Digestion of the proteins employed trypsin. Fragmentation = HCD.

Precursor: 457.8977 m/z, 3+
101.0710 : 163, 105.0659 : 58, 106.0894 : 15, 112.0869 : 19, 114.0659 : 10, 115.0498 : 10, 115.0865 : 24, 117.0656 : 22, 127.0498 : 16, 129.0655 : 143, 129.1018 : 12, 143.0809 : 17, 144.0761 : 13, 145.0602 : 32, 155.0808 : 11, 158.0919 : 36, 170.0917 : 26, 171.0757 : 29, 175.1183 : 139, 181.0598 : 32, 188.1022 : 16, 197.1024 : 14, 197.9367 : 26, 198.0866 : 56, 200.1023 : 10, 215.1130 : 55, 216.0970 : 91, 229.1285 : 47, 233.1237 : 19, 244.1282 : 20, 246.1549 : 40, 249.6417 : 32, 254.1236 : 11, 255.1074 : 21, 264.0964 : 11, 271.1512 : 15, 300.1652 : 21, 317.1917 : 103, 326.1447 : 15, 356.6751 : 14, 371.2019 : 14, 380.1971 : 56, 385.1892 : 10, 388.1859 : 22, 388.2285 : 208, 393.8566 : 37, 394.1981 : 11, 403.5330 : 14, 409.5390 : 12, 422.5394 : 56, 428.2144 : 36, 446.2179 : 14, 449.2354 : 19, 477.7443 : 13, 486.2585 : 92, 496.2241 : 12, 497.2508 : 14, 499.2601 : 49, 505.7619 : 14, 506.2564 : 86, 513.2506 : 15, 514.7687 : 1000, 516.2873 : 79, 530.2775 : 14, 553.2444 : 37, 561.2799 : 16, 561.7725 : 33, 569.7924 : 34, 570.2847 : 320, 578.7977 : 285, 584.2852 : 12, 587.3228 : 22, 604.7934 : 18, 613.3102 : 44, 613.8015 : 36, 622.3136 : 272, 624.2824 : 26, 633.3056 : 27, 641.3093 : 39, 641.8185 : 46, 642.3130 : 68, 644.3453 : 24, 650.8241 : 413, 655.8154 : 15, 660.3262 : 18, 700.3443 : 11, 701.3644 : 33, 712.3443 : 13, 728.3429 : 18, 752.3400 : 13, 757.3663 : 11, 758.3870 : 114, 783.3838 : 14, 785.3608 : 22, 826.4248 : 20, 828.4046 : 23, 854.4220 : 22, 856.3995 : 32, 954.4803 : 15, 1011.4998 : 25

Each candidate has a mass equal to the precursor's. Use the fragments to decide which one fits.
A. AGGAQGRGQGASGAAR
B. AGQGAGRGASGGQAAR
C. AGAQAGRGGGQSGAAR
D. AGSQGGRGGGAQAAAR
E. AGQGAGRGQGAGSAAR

Option D. Count of matched b and y ions: 8 for A, 7 for B, 8 for C, 19 for D and 8 for E.

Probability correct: 0.99
Marked peaks: a2 at 101.0710, Imm-R-NH3 at 112.0869, int GG at 115.0498, int AA-CO at 115.0865, int GS-CO at 117.0656, int GS-H2O at 127.0498, b2 at 129.0655, int AA at 143.0809, int GS at 145.0602, y1-NH3 at 158.0919, y1 at 175.1183, a3 at 188.1022, b3-H2O at 198.0866, int AQ at 200.1023, b3 at 216.0970, y2-NH3 at 229.1285, y2 at 246.1549, int GGR at 271.1512, y3-NH3 at 300.1652, y3 at 317.1917, b4-H2O at 326.1447, y4-NH3 at 371.2019, y4 at 388.2285, y10-NH3^2 at 449.2354, y11-NH3^2 at 477.7443, y11^2 at 486.2585, y5-NH3 at 499.2601, y12-NH3^2 at 506.2564, y12^2 at 514.7687, y5 at 516.2873, y13-NH3^2 at 570.2847, y13^2 at 578.7977, y6 at 587.3228, y14-H2O^2 at 613.3102, y14-NH3^2 at 613.8015, y14^2 at 622.3136, y15-H2O^2 at 641.8185, y15-NH3^2 at 642.3130, y7 at 644.3453, y15^2 at 650.8241, a9 at 700.3443, y8 at 701.3644, b9 at 728.3429, a10 at 757.3663, y9 at 758.3870, b10 at 785.3608, a11 at 828.4046, b11 at 856.3995, y11-NH3 at 954.4803, y12-NH3 at 1011.4998